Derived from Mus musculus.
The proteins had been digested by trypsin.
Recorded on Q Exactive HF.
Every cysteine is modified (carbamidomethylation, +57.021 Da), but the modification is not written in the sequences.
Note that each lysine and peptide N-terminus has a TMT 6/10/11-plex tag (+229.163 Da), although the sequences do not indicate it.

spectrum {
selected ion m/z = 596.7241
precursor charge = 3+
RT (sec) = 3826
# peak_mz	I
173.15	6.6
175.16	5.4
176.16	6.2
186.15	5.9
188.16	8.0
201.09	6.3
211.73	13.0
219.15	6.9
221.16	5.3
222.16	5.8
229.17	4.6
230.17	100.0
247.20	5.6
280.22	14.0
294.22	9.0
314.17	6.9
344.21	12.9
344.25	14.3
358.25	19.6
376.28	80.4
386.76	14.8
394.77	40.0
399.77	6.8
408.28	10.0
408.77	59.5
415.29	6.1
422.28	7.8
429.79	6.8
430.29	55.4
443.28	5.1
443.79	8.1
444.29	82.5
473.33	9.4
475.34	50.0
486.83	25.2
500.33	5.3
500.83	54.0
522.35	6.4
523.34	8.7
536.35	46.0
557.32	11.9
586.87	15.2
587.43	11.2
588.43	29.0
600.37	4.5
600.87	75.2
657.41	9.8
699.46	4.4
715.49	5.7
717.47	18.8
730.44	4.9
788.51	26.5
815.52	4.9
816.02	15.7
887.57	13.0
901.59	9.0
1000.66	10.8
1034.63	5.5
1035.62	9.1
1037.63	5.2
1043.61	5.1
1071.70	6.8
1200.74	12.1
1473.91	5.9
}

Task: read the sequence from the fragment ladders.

The precursor is at m/z 596.7241, its charge is 3+, and its neutral mass is 1787.150 Da.

y series | from C-terminus | start H2O + H+ (19.018):
y1 376.28: +357.26 = K(+229.16)
y2 475.34: +99.06 = V
y3 588.43: +113.09 = L/I
y4 717.47: +129.04 = E
y5 788.51: +71.04 = A
y6 901.59: +113.08 = L/I
MH+ - last y ion: 886.57 = a stretch of undetermined residues

b ions, from the N-terminus, starting at a proton (1.007):
b1 587.43: +586.42 = K(+229.16) with the terminal +229.16
b2 715.49: +128.06 = Q
b4 887.57: +172.08 = a gap consistent with A + T
b5 1000.66: +113.09 = L/I
b6 1071.70: +71.04 = A
b7 1200.74: +129.04 = E
Going from the last b ion to the whole peptide (MH+ minus water): 569.41 = a stretch of undetermined residues

Together the steps give KQ[172.08]LAELVK, with each open stretch written as its mass. Each L may be isoleucine.

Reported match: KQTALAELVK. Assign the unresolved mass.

TA accounts for the 172.08 gap (calc. 172.085).
Total: 1787.149 Da calculated, 1787.150 Da from the precursor.

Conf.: 0.99
Ion assignments: {"internal AE": 201.09, "intact tag": 230.17, "b1^2": 294.22, "internal LAE": 314.17, "b2^2": 358.25, "y1": 376.28, "b3-H2O^2": 399.77, "b3^2": 408.77, "b4^2": 444.29, "y2": 475.34, "b5^2": 500.83, "b6^2": 536.35, "b1": 587.43, "y3": 588.43, "b7^2": 600.87, "b8^2": 657.41, "y4-H2O": 699.46, "b2": 715.49, "y4": 717.47, "y5": 788.51, "b4": 887.57, "y6": 901.59, "b5": 1000.66, "b6": 1071.70, "b7": 1200.74}